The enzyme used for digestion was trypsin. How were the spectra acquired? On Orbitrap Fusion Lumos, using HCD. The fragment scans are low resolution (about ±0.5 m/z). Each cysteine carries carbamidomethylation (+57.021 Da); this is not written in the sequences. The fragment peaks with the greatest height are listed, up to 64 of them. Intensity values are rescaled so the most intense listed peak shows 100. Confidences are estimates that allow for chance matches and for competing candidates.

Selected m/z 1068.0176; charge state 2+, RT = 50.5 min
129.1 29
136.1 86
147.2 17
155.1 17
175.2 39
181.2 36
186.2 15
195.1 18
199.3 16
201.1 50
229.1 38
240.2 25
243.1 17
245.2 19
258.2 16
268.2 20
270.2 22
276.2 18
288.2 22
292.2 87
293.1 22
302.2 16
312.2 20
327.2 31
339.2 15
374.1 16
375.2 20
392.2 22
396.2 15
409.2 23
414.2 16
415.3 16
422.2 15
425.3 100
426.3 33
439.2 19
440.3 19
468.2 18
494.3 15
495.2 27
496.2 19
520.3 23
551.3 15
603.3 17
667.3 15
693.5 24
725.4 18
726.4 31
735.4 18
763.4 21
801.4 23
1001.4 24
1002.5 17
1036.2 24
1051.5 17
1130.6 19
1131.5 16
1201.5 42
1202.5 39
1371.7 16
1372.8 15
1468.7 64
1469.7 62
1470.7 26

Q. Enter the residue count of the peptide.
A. 18 amino acid residues.

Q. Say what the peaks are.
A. 175.2 (y1); 288.2 (y2); 425.3 (y3); 801.4 (y6); 1001.4 (y8); 1130.6 (y9); 1201.5 (y10); 1371.7 (y12); 1468.7 (y13); 735.4 (y13^2); 229.1 (b2); 392.2 (b3); 520.3 (b4); 667.3 (b5); 270.2 (y2-18); 374.1 (b3-18); 375.2 (b3-17); 201.1 (a2); 136.1 (immonium Y); 426.3 (y3+i); 1002.5 (y8+i); 1131.5 (y9+i); 1202.5 (y10+i); 1372.8 (y12+i); 1469.7 (y13+i)

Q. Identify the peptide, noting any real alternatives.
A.
1) DIYQM[Oxidation]PGIAETVNFDHIR, 99%

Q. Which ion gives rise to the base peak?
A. m/z 425.3 represents y3, namely the last 3 residues (HIR), charge 1+.

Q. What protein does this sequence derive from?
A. Glutathionyl-hydroquinone reductase YqjG (yqjG, P42620), residues 276 to 293.